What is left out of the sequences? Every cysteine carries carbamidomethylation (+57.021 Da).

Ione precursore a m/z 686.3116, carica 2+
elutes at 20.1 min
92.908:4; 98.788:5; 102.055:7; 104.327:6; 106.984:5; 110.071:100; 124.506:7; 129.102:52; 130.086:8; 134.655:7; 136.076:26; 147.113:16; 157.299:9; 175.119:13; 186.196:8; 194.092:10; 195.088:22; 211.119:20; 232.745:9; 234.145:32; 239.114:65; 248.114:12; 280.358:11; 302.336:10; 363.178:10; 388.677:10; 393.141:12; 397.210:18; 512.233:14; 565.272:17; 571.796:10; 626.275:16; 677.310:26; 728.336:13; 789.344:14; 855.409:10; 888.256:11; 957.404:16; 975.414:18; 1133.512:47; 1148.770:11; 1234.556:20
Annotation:
110.071: H immonium
129.102: y1-H2O
130.086: y1-NH3
136.076: Y immonium
147.113: y1
211.119: a2
234.145: y2
239.114: b2
363.178: b4-H2O
393.141: YND internal
397.210: y3
512.233: y4
565.272: b6-H2O
626.275: y5
677.310: precursor-H2O(2+)
728.336: b7-H2O
789.344: y6
957.404: b9-H2O
975.414: b9
1133.512: y10
1234.556: y11
Suggested sequence: HTAATTYNDYSK (prob. 99%)
Modifications: none
Explained intensity: 74%
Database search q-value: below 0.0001
Order not shown by the fragments: A3-T6

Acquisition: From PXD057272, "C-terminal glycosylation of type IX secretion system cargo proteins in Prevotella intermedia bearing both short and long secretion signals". organism=Prevotella intermedia ATCC 25611 = DSM 20706. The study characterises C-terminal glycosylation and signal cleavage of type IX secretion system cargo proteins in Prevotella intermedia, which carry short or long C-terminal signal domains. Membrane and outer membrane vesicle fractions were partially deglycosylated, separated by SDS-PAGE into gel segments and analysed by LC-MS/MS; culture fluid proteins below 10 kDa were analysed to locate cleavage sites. Experimental condition: strain: ATCC 25611; medium: brain-heart infusion and tryptic soy broth with hemin, vitamin K and cysteine; time: 24 h growth. The digestion used trypsin. Acquisition instrument: Orbitrap Fusion Lumos.